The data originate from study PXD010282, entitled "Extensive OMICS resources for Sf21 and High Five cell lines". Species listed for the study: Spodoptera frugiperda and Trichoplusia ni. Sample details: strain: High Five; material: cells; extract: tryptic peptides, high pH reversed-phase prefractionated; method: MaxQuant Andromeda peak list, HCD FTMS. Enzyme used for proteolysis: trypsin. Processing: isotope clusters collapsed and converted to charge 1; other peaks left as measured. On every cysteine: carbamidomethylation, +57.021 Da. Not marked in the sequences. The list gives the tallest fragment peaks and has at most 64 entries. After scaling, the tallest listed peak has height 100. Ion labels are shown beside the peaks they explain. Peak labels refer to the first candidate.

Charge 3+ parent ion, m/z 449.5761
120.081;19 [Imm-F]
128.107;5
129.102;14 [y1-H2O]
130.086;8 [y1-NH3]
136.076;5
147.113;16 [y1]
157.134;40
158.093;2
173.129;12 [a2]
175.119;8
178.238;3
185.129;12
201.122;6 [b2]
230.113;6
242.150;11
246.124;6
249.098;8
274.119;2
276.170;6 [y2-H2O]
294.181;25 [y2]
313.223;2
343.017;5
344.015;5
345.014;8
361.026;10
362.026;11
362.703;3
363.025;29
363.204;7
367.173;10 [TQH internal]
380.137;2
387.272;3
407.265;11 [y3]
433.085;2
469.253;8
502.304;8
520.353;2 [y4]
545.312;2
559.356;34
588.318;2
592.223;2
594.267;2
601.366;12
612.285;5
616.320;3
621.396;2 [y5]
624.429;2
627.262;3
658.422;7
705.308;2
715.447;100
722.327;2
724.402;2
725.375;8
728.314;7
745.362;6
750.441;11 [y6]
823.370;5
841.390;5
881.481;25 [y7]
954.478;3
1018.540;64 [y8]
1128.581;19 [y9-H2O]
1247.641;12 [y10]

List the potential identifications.
VTQHMETILFK
P(correct): 0.99
Also possible: -

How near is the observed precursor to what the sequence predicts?
The calculated m/z comes out at 449.5761, for an error of 0.0 ppm.